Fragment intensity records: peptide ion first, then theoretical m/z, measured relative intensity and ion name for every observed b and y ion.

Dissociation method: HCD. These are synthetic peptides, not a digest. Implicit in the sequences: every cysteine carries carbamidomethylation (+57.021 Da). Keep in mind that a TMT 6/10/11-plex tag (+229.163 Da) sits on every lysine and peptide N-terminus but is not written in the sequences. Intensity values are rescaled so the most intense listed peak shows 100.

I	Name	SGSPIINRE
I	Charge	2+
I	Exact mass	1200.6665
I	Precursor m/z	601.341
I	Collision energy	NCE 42
1. (148.060, 6%) y1
2. (304.162, 9%) y2
3. (317.202, 13%) b1
4. (374.224, 13%) b2
5. (418.204, 9%) y3
6. (443.243, 23%) y8(2+)
7. (461.256, 100%) b3
8. (527.814, 6%) b8(2+)
9. (531.289, 8%) y4
10. (558.308, 6%) b4
11. (671.393, 98%) b5
12. (741.425, 21%) y6
13. (784.477, 18%) b6
14. (828.457, 6%) y7
15. (885.479, 18%) y8
16. (898.520, 15%) b7

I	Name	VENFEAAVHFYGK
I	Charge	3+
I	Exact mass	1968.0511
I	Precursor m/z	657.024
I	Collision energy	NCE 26
1. (376.276, 14%) y1
2. (433.297, 43%) y2
3. (440.748, 86%) y5(2+)
4. (561.319, 14%) y8(2+)
5. (596.361, 100%) y3
6. (613.822, 100%) b9(2+)
7. (687.356, 71%) b10(2+)
8. (743.429, 86%) y4
9. (768.888, 29%) b11(2+)
10. (848.435, 14%) b5
11. (880.488, 29%) y5
12. (990.509, 43%) b7
13. (1089.578, 71%) b8

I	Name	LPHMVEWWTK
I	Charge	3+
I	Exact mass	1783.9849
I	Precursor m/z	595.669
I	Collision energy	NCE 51
1. (289.187, 35%) b3(2+)
2. (343.254, 100%) b1
3. (354.707, 4%) b4(2+)
4. (376.276, 16%) y1
5. (440.307, 39%) b2
6. (477.323, 22%) y2
7. (577.366, 36%) b3
8. (663.403, 6%) y3
9. (708.406, 3%) b4

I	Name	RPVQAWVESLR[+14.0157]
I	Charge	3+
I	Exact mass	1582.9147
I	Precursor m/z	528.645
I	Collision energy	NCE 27
1. (189.135, 100%) y1
2. (302.219, 8%) y2
3. (355.729, 30%) b4(2+)
4. (389.251, 48%) y3
5. (391.248, 33%) b5(2+)
6. (402.224, 8%) y6(2+)
7. (484.287, 45%) b6(2+)
8. (518.293, 69%) y4
9. (533.822, 41%) b7(2+)
10. (598.343, 54%) b8(2+)
11. (617.362, 56%) y5
12. (641.859, 37%) b9(2+)
13. (698.401, 29%) b10(2+)
14. (803.441, 25%) y6
15. (874.478, 21%) y7

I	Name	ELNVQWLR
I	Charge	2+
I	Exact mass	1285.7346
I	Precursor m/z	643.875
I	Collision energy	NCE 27
1. (175.119, 100%) y1
2. (288.203, 10%) y2
3. (359.213, 55%) b1
4. (472.297, 22%) b2
5. (474.282, 9%) y3
6. (586.340, 28%) b3
7. (602.341, 15%) y4
8. (685.408, 33%) b4
9. (813.467, 94%) b5
10. (815.452, 22%) y6
11. (928.536, 37%) y7
12. (999.546, 37%) b6
13. (1112.630, 43%) b7

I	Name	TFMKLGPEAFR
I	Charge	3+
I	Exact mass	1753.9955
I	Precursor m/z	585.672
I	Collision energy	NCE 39
1. (175.119, 100%) y1
2. (310.164, 1%) y5(2+)
3. (322.187, 8%) y2
4. (331.218, 27%) b1
5. (393.224, 54%) y3
6. (478.286, 17%) b2
7. (483.796, 56%) b4(2+)
8. (522.267, 3%) y4
9. (540.338, 36%) b5(2+)
10. (568.849, 69%) b6(2+)
11. (573.845, 12%) y8(2+)
12. (609.327, 11%) b3
13. (617.375, 2%) b7(2+)
14. (619.320, 15%) y5
15. (639.366, 15%) y9(2+)
16. (676.341, 30%) y6
17. (681.896, 80%) b8(2+)
18. (712.900, 23%) y10(2+)
19. (717.415, 36%) b9(2+)
20. (789.425, 16%) y7
21. (790.949, 22%) b10(2+)
22. (966.585, 1%) b4
23. (1146.683, 1%) y8
24. (1277.724, 2%) y9

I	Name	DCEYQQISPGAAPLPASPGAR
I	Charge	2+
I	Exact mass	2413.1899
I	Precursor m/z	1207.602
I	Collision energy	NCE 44
1. (175.119, 33%) y1
2. (246.156, 2%) y2
3. (345.197, 69%) b1
4. (400.230, 35%) y4
5. (487.262, 11%) y5
6. (505.228, 40%) b2
7. (558.299, 4%) y6
8. (634.270, 100%) b3
9. (655.352, 30%) y7
10. (797.334, 48%) b4
11. (865.489, 18%) y9
12. (925.392, 60%) b5
13. (936.526, 6%) y10
14. (1007.563, 4%) y11
15. (1053.451, 40%) b6
16. (1064.585, 4%) y12
17. (1161.637, 22%) y13
18. (1166.535, 6%) b7
19. (1248.670, 12%) y14
20. (1253.567, 5%) b8
21. (1361.754, 7%) y15

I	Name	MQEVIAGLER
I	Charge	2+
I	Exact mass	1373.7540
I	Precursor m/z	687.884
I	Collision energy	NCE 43
1. (175.119, 100%) y1
2. (304.162, 6%) y2
3. (361.211, 25%) b1
4. (417.246, 2%) y3
5. (474.267, 7%) y4
6. (489.269, 16%) b2
7. (545.304, 8%) y5
8. (618.312, 42%) b3
9. (658.388, 6%) y6
10. (717.380, 35%) b4
11. (757.457, 11%) y7
12. (830.464, 14%) b5
13. (886.499, 9%) y8
14. (901.501, 7%) b6
15. (958.523, 11%) b7
16. (1014.558, 7%) y9
17. (1071.607, 1%) b8